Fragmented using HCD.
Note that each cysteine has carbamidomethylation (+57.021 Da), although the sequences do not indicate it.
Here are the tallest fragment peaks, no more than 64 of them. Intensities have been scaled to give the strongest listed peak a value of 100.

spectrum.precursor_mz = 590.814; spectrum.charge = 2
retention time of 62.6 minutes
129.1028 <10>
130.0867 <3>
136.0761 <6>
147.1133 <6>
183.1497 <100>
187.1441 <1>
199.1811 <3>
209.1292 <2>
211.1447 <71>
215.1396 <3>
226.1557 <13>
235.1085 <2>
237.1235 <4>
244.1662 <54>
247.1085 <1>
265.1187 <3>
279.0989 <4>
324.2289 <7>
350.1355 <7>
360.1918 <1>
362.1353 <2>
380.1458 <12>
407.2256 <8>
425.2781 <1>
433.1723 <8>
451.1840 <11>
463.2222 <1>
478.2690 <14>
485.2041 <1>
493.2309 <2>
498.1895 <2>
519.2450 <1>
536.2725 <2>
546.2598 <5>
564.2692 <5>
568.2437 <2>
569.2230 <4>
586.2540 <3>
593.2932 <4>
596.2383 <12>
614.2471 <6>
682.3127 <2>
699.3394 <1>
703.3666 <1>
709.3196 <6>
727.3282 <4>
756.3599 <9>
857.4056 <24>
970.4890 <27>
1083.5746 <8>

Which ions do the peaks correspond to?
183.15 -> a2; 211.14 -> b2; 244.17 -> y2; 970.49 -> y8; 857.41 -> y7; 478.27 -> y4; 226.16 -> y2-H2O; 380.15 -> internal-TYD; 451.18 -> internal-TYDA; 129.10 -> y1-H2O; 756.36 -> y6; 407.23 -> y3; 1083.57 -> y9; 350.14 -> internal-YDA; 324.23 -> b3; 147.11 -> y1; 136.08 -> Y immonium; 593.29 -> y5; 237.12 -> internal-TY-CO; 279.10 -> internal-YD; 130.09 -> y1-NH3; 265.12 -> internal-TY; 215.14 -> internal-IT; 362.14 -> internal-TYD-H2O; 235.11 -> internal-AY; 493.23 -> internal-ITYD; 187.14 -> internal-IT-CO; 703.37 -> b6; 425.28 -> b4; 247.11 -> internal-TY-H2O

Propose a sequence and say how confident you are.
PLITYDAYPK (very strong, 99%)